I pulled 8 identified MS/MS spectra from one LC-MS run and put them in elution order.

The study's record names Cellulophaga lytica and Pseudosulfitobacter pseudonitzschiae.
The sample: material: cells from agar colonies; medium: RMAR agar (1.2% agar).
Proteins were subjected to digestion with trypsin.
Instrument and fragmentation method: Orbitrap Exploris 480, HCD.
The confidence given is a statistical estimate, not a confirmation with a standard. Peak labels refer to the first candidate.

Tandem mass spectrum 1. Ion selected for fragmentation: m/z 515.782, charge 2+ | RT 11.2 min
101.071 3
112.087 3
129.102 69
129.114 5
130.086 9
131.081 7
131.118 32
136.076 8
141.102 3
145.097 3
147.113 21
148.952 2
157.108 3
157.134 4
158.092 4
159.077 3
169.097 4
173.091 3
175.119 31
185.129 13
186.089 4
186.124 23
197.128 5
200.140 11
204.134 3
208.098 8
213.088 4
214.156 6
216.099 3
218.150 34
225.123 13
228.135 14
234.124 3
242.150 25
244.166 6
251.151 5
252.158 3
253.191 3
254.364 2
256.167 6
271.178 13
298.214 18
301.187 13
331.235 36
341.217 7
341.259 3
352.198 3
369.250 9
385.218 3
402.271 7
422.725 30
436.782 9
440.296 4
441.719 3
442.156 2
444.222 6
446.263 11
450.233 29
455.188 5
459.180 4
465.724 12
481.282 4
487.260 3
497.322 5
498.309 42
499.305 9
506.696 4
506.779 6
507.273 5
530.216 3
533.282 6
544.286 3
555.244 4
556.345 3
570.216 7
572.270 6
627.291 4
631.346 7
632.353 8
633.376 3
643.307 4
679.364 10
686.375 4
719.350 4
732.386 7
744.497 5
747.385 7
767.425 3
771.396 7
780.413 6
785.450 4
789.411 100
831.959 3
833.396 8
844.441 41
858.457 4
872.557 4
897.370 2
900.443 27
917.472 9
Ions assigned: 789.411 y8; 129.102 y1-H2O; 331.235 y3; 218.150 y2; 450.233 y9-H2O++; 900.443 y9-NH3; 242.150 b2; 147.113 y1; 271.178 a3; 225.123 b2-NH3; 200.140 y2-H2O; 446.263 y4; 917.472 y9; 130.086 y1-NH3; 631.346 y6; 771.396 y8-H2O; 732.386 y7; 214.156 a2; 506.779 prec-H2O++; 507.273 prec-NH3++; 101.071 imm Q
Candidate sequences: {"LQGTNADIAK": 0.99}
Elemental formula: C43H75N13O16 | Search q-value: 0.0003 | Source protein: Succinate--CoA ligase [ADP-forming] subunit beta (sucC, F0RFX9) | Residues the ladder does not order: N5-A6

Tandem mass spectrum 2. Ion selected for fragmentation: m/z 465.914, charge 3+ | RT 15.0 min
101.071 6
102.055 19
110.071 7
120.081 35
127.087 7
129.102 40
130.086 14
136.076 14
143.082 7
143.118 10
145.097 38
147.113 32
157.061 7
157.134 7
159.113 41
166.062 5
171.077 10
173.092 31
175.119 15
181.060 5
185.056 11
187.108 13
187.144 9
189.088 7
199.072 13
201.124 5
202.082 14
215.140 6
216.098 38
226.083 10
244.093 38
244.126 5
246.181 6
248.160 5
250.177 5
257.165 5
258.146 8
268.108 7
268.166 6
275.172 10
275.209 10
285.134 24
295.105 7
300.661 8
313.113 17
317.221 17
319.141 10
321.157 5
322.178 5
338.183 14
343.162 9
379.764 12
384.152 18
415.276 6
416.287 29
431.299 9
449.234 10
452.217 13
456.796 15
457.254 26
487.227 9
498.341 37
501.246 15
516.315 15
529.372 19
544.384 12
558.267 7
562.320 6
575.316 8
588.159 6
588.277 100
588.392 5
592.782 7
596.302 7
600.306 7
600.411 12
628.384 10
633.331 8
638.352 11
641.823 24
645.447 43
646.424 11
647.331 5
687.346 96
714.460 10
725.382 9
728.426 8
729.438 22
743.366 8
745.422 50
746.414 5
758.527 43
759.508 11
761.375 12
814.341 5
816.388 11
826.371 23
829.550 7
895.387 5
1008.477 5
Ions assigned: 129.102 y1-H2O; 147.113 y1; 641.823 y11++; 136.076 imm Y; 130.086 y1-NH3; 638.352 y5; 275.172 y2; 725.382 y6; 258.146 y2-NH3; 300.661 b5++; 600.306 b5; 101.071 imm Q; 1008.477 b9; 201.124 b2
Candidate sequences: {"ISRQDASSYIQK": 0.90}
Elemental formula: C59H98N18O21 | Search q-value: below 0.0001 | Source protein: Peptidyl-prolyl cis-trans isomerase (Celly_1423, F0RHY6) | Residues the ladder does not order: R3-D5, S8-Y9

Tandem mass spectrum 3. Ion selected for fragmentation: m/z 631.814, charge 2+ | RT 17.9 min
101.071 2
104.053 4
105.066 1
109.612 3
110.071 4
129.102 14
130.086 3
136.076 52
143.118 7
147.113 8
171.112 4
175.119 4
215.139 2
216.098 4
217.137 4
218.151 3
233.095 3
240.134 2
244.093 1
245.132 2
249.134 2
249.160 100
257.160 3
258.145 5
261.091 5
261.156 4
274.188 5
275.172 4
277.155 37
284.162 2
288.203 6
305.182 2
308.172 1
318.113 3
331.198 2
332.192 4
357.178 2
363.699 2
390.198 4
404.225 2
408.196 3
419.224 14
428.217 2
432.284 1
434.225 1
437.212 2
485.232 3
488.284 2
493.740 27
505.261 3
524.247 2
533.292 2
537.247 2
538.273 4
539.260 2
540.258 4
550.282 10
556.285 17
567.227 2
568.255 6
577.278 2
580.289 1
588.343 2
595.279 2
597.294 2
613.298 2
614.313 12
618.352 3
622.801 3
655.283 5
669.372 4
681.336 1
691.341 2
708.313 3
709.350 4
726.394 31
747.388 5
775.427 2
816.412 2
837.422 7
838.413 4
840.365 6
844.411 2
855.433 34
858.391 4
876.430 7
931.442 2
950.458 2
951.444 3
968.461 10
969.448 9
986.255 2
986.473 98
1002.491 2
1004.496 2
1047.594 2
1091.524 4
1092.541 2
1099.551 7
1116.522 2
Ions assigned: 249.160 a2; 986.473 y9; 136.076 imm Y; 277.155 b2; 855.433 y8; 726.394 y7; 493.740 y9++; 556.285 y5; 129.102 y1-H2O; 419.224 y4; 550.282 y10++; 968.461 y9-H2O; 969.448 y9-NH3; 147.113 y1; 143.118 int(GL-CO); 837.422 y8-H2O; 1099.551 y10; 261.091 int(ME); 709.350 y7-NH3; 838.413 y8-NH3; 669.372 y6; 261.156 y2; 104.053 imm M; 110.071 imm H; 332.192 y3; 171.112 int(GL); 217.137 int(IM-CO); 538.273 y5-H2O; 318.113 int(MEG); 622.801 prec-H2O++; 130.086 y1-NH3; 408.196 b3; 233.095 int(ME-CO); 485.232 y9-NH3++; 1116.522 b10; 844.411 b7; 816.412 a7; 537.247 b4; 428.217 y8++; 363.699 y7++; 539.260 y5-NH3; 437.212 int(EGLH); 245.132 int(IM); 931.442 b8; 308.172 int(GLH)
Candidate sequences: {"YIMEGLHSANK": 0.99}
Elemental formula: C55H87N15O17S | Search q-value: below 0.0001 | Source protein: Hydroxymethylbilane synthase (Celly_1548, F0R9P0) | Residues the ladder does not order: none

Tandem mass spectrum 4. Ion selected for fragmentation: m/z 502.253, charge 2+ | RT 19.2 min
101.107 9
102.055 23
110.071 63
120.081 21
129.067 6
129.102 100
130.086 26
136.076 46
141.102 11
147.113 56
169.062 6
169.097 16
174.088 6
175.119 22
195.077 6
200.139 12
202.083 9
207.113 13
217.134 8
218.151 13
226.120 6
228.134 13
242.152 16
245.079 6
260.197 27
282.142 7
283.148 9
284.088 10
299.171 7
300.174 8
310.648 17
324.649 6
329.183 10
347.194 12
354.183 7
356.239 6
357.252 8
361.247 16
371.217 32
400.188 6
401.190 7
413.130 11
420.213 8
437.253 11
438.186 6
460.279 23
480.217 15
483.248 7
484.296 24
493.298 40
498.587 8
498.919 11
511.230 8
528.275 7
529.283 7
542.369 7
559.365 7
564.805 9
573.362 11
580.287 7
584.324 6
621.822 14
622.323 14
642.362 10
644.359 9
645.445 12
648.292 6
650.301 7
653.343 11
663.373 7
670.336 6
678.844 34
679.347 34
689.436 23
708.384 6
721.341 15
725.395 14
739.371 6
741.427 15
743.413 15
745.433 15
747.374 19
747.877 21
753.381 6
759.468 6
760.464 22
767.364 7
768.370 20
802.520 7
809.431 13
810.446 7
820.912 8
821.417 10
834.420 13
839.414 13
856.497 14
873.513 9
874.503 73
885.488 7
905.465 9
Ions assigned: 129.102 y1-H2O; 147.113 y1; 130.086 y1-NH3; 460.279 y4; 102.055 a1; 218.151 y2; 347.194 y3; 200.139 y2-H2O; 413.130 b4-H2O; 573.362 y5; 329.183 y3-H2O; 284.088 b3-H2O; 101.107 imm K; 169.062 b2-H2O
Candidate sequences: {"EGDELLEAK": 0.90}
Elemental formula: C42H70N10O18 | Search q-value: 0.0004 | Source protein: DNA gyrase subunit A (gyrA, F0RHG5) | Residues the ladder does not order: E1-E4

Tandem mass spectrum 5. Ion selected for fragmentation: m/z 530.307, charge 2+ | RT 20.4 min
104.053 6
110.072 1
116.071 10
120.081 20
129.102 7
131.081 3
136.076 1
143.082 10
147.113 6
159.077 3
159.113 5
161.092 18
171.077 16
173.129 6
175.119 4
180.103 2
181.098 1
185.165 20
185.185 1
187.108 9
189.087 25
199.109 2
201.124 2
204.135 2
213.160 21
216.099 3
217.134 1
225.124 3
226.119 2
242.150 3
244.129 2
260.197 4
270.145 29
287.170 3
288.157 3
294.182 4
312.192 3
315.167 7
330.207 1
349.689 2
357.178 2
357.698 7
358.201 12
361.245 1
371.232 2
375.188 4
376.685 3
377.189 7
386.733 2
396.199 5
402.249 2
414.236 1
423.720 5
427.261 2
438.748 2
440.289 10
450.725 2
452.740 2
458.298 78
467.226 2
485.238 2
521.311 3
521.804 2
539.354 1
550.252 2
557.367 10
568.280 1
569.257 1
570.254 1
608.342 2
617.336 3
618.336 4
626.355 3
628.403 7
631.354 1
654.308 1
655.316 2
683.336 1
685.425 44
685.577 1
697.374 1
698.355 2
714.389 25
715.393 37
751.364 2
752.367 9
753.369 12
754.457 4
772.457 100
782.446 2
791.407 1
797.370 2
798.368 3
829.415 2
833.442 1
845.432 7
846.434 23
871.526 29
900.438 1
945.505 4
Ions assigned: 772.457 y8; 458.298 y4; 685.425 y7; 871.526 y9; 270.145 b3-H2O; 189.087 b2; 161.092 a2; 171.077 b2-H2O; 557.367 y5; 440.289 y4-H2O; 187.108 int(VS); 129.102 y1-H2O; 628.403 y6; 315.167 int(VSGA); 173.129 int(TV-CO); 147.113 y1; 159.113 int(VS-CO); 260.197 y2; 294.182 int(PTL-H2O); 375.188 b4; 288.157 b3; 216.099 int(SGA); 312.192 int(PTL); 357.178 b4-H2O; 201.124 int(TV); 485.238 b6-H2O; 427.261 y9-H2O++; 386.733 y8++; 199.109 int(PT); 226.119 int(VSG-H2O); 244.129 int(VSG); 361.245 y3; 181.098 int(PT-H2O); 539.354 y5-H2O
Candidate sequences: {"STVSGAVPTLK": 0.99}
Elemental formula: C46H82N12O16 | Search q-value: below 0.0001 | Source protein: Methionine--tRNA ligase (metG, F0RBD4) | Residues the ladder does not order: S1-T2

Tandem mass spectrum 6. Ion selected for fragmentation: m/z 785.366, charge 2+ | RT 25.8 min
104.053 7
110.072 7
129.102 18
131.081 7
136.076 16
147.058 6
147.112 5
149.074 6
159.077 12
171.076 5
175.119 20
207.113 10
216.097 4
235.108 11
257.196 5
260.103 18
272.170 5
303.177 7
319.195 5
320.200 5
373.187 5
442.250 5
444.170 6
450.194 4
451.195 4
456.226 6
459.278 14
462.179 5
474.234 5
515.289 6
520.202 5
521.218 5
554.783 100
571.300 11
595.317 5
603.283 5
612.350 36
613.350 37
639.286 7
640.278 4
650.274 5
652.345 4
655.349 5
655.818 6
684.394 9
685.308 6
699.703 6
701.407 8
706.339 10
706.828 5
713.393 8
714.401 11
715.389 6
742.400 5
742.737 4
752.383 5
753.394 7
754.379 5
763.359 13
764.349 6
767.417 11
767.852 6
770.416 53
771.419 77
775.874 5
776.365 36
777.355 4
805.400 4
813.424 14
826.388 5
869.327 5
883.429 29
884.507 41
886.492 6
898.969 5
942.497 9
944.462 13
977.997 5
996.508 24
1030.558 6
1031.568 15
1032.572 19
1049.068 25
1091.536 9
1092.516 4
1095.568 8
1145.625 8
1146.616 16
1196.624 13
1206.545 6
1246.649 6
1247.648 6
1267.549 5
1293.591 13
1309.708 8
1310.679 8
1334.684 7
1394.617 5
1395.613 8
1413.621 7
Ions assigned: 554.783 y8++; 776.365 prec-H2O++; 175.119 y1; 813.424 y6-NH3; 459.278 y3; 944.462 y7-NH3; 1293.591 y10-NH3; 159.077 b2; 571.300 y4-NH3; 706.339 y11++; 1091.536 y8-NH3; 701.407 y5; 1395.613 b12; 131.081 a2; 303.177 y2; 104.053 imm M; 655.818 y10++; 1206.545 y9-NH3; 444.170 b5-H2O; 603.283 y9-H2O++; 1267.549 b11; 1394.617 y11-NH3; 442.250 y3-NH3; 869.327 b8; 462.179 b5
Candidate sequences: {"SATSDFMEIERQR": 0.90}
Elemental formula: C64H104N20O24S | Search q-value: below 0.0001 | Source protein: Peptide chain release factor 3 (prfC, F0RA27) | Residues the ladder does not order: S1-A2, S4-D5, F6-E8, I9-E10
Likely co-fragmented peptide: YASTNFIGTPPAATR, charge 2, m/z 783.90; its peaks: 235.108 b2; 515.289 y5; 612.350 y6; 713.393 y7; 770.416 y8

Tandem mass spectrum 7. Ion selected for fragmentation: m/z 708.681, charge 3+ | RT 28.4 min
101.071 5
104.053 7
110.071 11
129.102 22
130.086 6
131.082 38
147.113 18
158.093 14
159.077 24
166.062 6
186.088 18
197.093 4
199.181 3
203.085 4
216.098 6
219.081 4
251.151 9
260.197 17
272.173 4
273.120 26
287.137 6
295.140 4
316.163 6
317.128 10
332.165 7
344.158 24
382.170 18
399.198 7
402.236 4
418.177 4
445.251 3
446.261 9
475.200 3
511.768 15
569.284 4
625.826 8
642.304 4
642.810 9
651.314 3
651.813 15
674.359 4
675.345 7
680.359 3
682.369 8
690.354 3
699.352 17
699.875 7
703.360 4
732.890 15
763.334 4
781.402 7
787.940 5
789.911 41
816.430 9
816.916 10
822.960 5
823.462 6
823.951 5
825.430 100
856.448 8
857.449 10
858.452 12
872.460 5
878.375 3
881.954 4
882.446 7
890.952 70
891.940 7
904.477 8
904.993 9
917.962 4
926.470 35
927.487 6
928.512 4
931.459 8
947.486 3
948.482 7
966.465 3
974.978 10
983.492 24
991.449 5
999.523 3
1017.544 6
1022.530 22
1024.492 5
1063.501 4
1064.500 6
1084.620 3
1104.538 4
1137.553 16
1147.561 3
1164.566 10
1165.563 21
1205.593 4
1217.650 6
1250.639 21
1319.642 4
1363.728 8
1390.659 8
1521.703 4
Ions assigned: 825.430 y14++; 890.952 y15++; 789.911 y13++; 131.082 a2; 926.470 y16++; 273.120 b3; 159.077 b2; 344.158 b4; 983.492 y17++; 129.102 y1-H2O; 1022.530 y8; 1250.639 y10; 186.088 int(AN); 147.113 y1; 260.197 y2; 1137.553 y9; 732.890 y12++; 511.768 y8++; 158.093 int(AN-CO); 974.978 y17-NH3++; 816.916 y14-NH3++; 317.128 int(NAM); 446.261 y4; 816.430 y14-H2O++; 682.369 y11++; 625.826 y10++; 1363.728 y11; 104.053 imm M; 781.402 y13-NH3++; 130.086 y1-NH3; 316.163 a4; 287.137 int(ANT); 216.098 int(NT); 101.071 imm Q; 703.360 y6; 917.962 y16-NH3++; 203.085 int(AM); 418.177 int(MANT); 881.954 y15-H2O++; 569.284 y9++; 475.200 b5
Candidate sequences: {"SANAMANTIIDYRQEGEIK": 0.90}
Elemental formula: C89H146N26O32S | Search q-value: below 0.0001 | Source protein: Ribosomal RNA small subunit methyltransferase H (rsmH, F0RDS6) | Residues the ladder does not order: S1-A2, Y12-R13, Q14-E15, G16-E17

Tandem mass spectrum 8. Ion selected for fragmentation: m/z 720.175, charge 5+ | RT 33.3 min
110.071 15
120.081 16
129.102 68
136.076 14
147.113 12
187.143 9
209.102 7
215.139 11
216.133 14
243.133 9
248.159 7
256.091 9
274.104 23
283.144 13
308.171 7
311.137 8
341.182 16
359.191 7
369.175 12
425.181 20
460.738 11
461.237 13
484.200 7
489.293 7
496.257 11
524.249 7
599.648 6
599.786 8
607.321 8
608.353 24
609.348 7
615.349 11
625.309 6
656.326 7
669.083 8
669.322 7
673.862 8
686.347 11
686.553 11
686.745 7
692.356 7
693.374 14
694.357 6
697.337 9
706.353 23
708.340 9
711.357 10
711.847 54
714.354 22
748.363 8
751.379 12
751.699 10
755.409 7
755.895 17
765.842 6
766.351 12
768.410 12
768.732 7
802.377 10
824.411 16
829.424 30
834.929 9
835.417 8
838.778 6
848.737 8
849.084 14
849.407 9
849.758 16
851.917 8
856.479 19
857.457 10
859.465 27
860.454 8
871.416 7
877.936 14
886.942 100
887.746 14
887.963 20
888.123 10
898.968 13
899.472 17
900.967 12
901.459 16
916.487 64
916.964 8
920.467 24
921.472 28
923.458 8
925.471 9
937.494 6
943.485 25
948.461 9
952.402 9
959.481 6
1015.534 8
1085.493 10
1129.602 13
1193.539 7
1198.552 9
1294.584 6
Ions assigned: 129.102 y1-H2O; 921.472 b9-NH3 isotope; 920.467 b9-NH3; 608.353 y6; 714.354 b20+++; 899.472 y16++ isotope; 849.758 y23+++; 120.081 imm F; 824.411 b8; 110.071 imm H; 693.374 b7; 898.968 y16++; 147.113 y1; 768.410 y21+++; 900.967 b17++; 460.738 b9-NH3++; 755.409 y7; 308.171 b3; 599.648 y16+++; 937.494 b9
Candidate sequences: {"GIHGLSQMLIDEHNGVVPKDMEALEKFPAVGHK": 0.90}
Elemental formula: C159H254N44O47S2 | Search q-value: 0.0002 | Source protein: Endonuclease III (nth, F0RAI7) | Residues the ladder does not order: G1-H3, G4-Q7, D11-E12, H13-V17, P18-D20, M21-K26, P28-H32